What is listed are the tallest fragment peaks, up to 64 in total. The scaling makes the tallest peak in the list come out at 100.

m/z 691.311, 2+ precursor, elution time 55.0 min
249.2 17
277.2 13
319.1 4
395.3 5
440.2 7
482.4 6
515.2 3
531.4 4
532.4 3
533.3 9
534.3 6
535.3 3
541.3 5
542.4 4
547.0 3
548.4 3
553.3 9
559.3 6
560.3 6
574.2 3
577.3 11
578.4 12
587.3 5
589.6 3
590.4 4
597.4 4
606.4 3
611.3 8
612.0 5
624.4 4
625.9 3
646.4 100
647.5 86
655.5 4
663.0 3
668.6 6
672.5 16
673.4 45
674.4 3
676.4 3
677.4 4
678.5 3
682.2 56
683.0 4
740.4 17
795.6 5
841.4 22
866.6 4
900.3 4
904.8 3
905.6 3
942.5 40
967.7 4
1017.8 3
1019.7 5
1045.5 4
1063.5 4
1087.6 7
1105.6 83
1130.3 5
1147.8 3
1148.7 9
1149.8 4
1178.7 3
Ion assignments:
249.2  a2
277.2  b2
319.1  y3
440.2  b3
482.4  y4
541.3  b4
553.3  y9²⁺
611.3  y5
624.4  b5-H2O
682.2  p-H2O²⁺
740.4  y6
841.4  y7
942.5  y8
1045.5  b8-H2O
1063.5  b8
1087.6  y9-H2O
1105.6  y9
1178.7  b9
Best candidate: YLYTTEEYN(deam)GK
Match probability: 99%
Could also be: n/a
Matched intensity: 41%
Backbone bonds with an ion: 8 of 10
Neutral mass: 1380.607 Da
Stretches of unproven order: Y1-L2, G10-K11

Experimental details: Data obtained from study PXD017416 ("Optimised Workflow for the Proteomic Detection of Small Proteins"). The biological material was derived from Bacillus subtilis subsp. subtilis str. 168. Sample conditions: strain: 168 trp+; material: cells; extract: trypsin digest; method: LTQ Orbitrap Elite, CID. enzyme=trypsin. Fragmentation was carried out by CID. MS2 resolution: low (0.5 m/z tolerance).